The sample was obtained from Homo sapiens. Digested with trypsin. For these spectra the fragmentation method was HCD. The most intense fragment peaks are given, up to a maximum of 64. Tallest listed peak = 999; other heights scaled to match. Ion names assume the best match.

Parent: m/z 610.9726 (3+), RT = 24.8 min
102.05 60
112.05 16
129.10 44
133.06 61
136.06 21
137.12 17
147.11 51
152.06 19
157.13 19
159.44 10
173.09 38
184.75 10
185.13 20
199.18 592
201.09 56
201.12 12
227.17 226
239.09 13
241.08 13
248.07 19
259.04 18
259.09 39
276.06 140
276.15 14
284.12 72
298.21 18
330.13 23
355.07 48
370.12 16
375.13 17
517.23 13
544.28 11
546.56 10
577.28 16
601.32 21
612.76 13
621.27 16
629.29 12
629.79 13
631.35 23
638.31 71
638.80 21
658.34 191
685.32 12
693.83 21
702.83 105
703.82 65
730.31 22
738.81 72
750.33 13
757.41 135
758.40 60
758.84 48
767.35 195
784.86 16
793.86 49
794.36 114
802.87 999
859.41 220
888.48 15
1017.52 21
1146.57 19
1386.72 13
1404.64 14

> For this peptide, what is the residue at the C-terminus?
The residue is lysine (K).

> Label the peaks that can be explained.
102.05 (imm E), 129.10 (y1-18), 147.11 (y1), 157.13 (internal-LA-28), 173.09 (internal-AE-28), 185.13 (internal-LA), 199.18 (a2), 201.09 (internal-AE), 227.17 (b2), 241.08 (internal-EE-18), 259.09 (internal-EE), 276.15 (y2), 298.21 (b3), 330.13 (internal-AEE), 629.79 (y10-17^2), 631.35 (y5), 638.31 (y10^2), 693.83 (y11-18^2), 702.83 (y11^2), 758.84 (y12-17^2), 767.35 (y12^2), 793.86 (y13-18^2), 794.36 (y13-17^2), 802.87 (y13^2), 859.41 (y14^2), 888.48 (y7), 1017.52 (y8), 1146.57 (y9), 1404.64 (y11)

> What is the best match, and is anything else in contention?
* LLAEEEEEEKRQAEK (near certain)

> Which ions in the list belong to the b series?
b2 and b3.

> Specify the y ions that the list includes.
y1, y2, y5, y7, y8, y9, y10, y11, y12, y13 and y14.

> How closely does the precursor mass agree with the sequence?
Referenced to the computed m/z of 610.9742, the error is -2.6 ppm.

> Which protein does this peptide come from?
E3 ubiquitin-protein ligase RNF168 (RNF168, Q8IYW5), residues 149 to 163.